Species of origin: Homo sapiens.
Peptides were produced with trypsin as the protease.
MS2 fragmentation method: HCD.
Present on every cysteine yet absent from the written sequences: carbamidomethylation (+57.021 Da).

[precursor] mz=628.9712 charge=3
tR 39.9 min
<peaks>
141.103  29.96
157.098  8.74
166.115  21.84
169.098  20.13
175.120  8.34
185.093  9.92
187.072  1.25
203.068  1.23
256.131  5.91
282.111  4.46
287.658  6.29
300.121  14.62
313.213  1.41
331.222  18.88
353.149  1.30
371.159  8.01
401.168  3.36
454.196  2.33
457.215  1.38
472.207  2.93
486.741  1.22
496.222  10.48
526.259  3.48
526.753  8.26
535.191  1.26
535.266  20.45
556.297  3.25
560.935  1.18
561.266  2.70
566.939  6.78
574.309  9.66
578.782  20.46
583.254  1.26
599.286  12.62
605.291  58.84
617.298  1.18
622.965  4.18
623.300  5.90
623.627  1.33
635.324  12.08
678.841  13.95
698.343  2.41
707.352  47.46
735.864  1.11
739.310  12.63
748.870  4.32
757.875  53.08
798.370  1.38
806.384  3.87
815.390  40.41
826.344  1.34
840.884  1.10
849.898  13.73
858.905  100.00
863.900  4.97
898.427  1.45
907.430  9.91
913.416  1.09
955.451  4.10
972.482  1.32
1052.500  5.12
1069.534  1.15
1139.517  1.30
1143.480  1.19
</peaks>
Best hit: APSDTGSLSPPWDQDRR, near certain
Taxon: Homo sapiens | Stretches of unproven order: P11-D13, Q14-D15
Fragment assignments: {"175.120": "y1+", "331.222": "y2+", "166.115": "y2++", "574.309": "y4+", "287.658": "y4++", "486.741": "y7++", "1069.534": "y8+", "535.266": "y8++", "578.782": "y9++", "635.324": "y10++", "678.841": "y11++", "707.352": "y12++", "757.875": "y13++", "815.390": "y14++", "858.905": "y15++", "907.430": "y16++", "605.291": "y16+++", "169.098": "b2+", "256.131": "b3+", "371.159": "b4+", "472.207": "b5+", "313.213": "y2-H2O+", "556.297": "y4-H2O+", "955.451": "y7-NH3+", "1052.500": "y8-NH3+", "526.259": "y8-H2O++", "526.753": "y8-NH3++", "698.343": "y12-H2O++", "748.870": "y13-H2O++", "806.384": "y14-H2O++", "849.898": "y15-H2O++", "898.427": "y16-H2O++", "353.149": "b4-H2O+", "454.196": "b5-H2O+", "798.370": "b9-H2O+", "141.103": "a2+", "622.965": "precursor-H2O+++", "623.300": "precursor-NH3+++", "157.098": "internal-PS-CO", "185.093": "internal-PS", "203.068": "internal-SD", "282.111": "internal-PSD-H2O", "300.121": "internal-PSD", "401.168": "internal-PSDT", "496.222": "internal-PPWD", "739.310": "internal-PPWDQD"}